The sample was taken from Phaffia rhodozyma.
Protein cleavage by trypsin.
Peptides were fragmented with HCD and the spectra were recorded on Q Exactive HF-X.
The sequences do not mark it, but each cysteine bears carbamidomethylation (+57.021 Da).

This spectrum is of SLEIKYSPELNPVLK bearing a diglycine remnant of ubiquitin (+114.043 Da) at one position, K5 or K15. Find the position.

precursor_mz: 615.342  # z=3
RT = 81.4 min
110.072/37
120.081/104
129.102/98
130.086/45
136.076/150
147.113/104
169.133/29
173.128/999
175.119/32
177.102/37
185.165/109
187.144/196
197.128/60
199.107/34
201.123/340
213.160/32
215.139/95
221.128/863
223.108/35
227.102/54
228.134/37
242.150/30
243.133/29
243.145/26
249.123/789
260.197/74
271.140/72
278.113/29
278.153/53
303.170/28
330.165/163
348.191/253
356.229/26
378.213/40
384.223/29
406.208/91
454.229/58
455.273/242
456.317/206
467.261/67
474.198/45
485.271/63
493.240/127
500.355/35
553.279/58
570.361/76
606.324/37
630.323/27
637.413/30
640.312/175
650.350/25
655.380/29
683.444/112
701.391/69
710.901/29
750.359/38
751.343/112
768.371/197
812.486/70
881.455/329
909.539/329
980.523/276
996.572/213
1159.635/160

For y8++ at 455.273, y8+ at 909.539 and y9+ at 996.572, K5 gives a match and placement on K15 gives none. It sits on K5: SLEIK[GG]YSPELNPVLK.

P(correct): 99%
Annotation:
mz,ion
129.102,y1-H2O+
130.086,y1-NH3+
136.076,Y immonium
147.113,y1+
173.128,a2+
201.123,b2+
260.197,y2+
330.165,b3+
454.229,internal-PELN
455.273,y8++
456.317,y4+
467.261,internal-EIK[GG]-H2O
485.271,internal-EIK[GG]
493.240,internal-K[GG]YS
570.361,y5+
606.324,internal-IK[GG]YS
650.350,internal-PELNPV
683.444,y6+
701.391,y11++
812.486,y7+
909.539,y8+
996.572,y9+
1159.635,y10+
Further peaks fit a co-eluting peptide: TFVIQSGFAMK [z=2] - b2+ 249.123, y2+ 278.153, b3+ 348.191, y5+ 553.279, y6+ 640.312, y7+ 768.371, y8+ 881.455, y9+ 980.523